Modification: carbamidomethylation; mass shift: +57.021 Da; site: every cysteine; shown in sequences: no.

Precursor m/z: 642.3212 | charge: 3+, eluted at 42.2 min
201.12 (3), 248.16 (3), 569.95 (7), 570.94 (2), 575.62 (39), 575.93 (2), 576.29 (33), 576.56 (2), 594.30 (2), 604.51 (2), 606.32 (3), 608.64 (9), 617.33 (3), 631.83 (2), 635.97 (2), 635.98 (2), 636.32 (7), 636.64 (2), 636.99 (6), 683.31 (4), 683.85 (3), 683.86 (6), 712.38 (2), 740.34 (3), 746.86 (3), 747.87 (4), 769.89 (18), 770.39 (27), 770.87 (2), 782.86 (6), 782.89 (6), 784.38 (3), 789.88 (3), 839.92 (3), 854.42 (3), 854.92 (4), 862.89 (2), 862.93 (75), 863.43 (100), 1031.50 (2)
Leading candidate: TVWGDHDRFVSTYLTK
Confidence in the match: 90%
Modifications: none; Elemental formula: C88H129N23O26; Calculated mass: 1923.9479 Da; Error: -3.2 ppm; Intensity explained: 74%; Bond coverage: 7 of 15; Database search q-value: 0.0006; Protein: Acetate--CoA ligase (NEF87_005086, A0ABY6HZQ2); Residues: 497-512; Organism: Candidatus Lokiarchaeum; Neutral mass: 1923.942 Da; Order not fixed by the main ion series: G4-D5, H6-V10, S11-Y13, T15-K16
Identified fragments: 248.16 y2, 712.38 y6, 683.86 y11^2+, 769.89 y13^2+, 862.93 y14^2+, 575.62 y14^3+, 608.64 y15^3+, 782.86 b13^2+, 606.32 y10-H2O^2+, 854.42 y14-NH3^2+, 636.32 precursor-H2O^3+, 636.64 precursor-NH3^3+, 770.39 y13^2+ isotope, 854.92 y14-NH3^2+ isotope, 863.43 y14^2+ isotope

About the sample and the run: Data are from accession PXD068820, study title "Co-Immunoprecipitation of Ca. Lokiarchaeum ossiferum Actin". The sample was prepared from Candidatus Lokiarchaeum ossiferum. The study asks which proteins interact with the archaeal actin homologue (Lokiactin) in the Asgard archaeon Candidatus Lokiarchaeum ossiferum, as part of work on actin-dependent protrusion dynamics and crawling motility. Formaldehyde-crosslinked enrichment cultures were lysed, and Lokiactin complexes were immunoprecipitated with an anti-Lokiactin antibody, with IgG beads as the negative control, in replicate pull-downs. Conditions of this sample: material: formaldehyde-crosslinked cell lysate; treatment: IgG beads (control); extract: immunoprecipitation, on-bead digest. The protease here was trypsin. The instrument in this experiment was timsTOF HT.